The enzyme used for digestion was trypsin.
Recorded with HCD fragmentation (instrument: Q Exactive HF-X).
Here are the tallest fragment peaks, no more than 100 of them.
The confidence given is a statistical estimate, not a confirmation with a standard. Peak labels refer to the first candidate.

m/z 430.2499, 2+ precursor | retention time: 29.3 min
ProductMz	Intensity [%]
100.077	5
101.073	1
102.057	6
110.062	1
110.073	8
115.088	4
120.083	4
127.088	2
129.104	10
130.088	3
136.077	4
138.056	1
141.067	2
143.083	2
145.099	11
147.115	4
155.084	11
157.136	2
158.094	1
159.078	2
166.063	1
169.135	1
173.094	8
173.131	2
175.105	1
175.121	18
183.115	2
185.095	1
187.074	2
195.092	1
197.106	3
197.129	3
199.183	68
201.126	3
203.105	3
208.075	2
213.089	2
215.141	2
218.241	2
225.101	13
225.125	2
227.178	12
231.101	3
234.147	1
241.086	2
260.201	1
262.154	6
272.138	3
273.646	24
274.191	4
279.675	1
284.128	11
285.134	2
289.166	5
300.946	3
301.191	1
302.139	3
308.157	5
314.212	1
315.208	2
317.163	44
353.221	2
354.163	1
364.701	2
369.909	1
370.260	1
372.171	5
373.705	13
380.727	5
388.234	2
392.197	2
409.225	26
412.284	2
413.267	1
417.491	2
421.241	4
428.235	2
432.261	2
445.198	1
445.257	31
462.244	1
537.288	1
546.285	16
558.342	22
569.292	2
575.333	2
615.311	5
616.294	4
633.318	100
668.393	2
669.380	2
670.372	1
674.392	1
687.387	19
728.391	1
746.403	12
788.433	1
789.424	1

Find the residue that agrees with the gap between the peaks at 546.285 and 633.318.
For a gap of 87.033, the match is serine (S), with residue mass 87.032.

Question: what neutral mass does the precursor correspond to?
It comes to 858.485 Da, via (m/z − 1.00728) × 2.

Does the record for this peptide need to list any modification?
No, none.

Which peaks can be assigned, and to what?
y1 +R (175.121); y2 +S (262.154); y3 +F (409.225); y4 +H (546.285); y4^2+ (273.646); y5 +S (633.318); y5^2+ (317.163); y6 +I (746.403); y6^2+ (373.705); b2 +LI (227.178); b3 +S (314.212); y1-NH3 (158.094); y3-NH3 (392.197); y5-H2O (615.311); y5-NH3 (616.294); y5-H2O^2+ (308.157); y6-H2O (728.391); y6-H2O^2+ (364.701); a2 (199.183); precursor-H2O^2+ (421.241); int(IS-CO) (173.131); int(IS-H2O) (183.115); int(SH-CO) (197.106); int(IS) (201.126); int(SH) (225.101); int(SHF-H2O) (354.163); int(SHF) (372.171); immonium H (110.073); immonium F (120.083)

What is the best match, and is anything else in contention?
- LISHFSR (confidence 99%)
Probable second peptide in the scan: ADVIM[+15.9949]PAK [z=2] - y1 (147.115); b2 (187.074); y3 (315.208); y4 (462.244); y5 (575.333); y7 (789.424)